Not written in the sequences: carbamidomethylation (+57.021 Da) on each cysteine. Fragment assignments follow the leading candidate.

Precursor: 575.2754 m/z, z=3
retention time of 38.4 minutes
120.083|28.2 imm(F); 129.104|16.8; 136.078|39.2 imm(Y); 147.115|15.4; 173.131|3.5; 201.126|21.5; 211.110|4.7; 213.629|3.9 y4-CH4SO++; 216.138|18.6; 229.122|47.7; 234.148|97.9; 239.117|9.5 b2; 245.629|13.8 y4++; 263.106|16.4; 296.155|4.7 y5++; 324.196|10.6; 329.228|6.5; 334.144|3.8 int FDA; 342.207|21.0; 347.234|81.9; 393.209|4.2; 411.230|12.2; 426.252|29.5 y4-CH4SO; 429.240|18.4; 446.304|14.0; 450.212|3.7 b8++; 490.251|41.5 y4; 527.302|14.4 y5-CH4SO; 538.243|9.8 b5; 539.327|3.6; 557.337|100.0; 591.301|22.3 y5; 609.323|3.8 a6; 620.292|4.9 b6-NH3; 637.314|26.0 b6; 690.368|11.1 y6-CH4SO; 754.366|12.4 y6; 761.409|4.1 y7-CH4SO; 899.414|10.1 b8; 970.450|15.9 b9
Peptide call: THNQGVFDAYTPAM(+15.99)R
Confidence: 0.99
Runners-up: none found
Molecular formula: C74H110N22O24S | Calculated mass: 1722.7784 Da | Error: +15.0 ppm | Explained intensity: 38% | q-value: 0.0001 | Observed mass: 1722.804 Da | Order not fixed by the main ion series: T1-H2, N3-G5, F7-D8, P12-R15

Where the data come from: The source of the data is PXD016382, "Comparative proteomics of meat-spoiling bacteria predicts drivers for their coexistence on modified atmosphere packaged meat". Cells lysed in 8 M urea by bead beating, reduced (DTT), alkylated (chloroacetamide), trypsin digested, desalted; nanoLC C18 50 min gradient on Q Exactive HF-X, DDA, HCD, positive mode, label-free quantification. Sample conditions: material: bacterial cells; medium: meat simulation medium; time: exponential growth phase. The proteins had been digested by trypsin. The mass spectrometer used was Q Exactive HF-X, with HCD as the fragmentation method.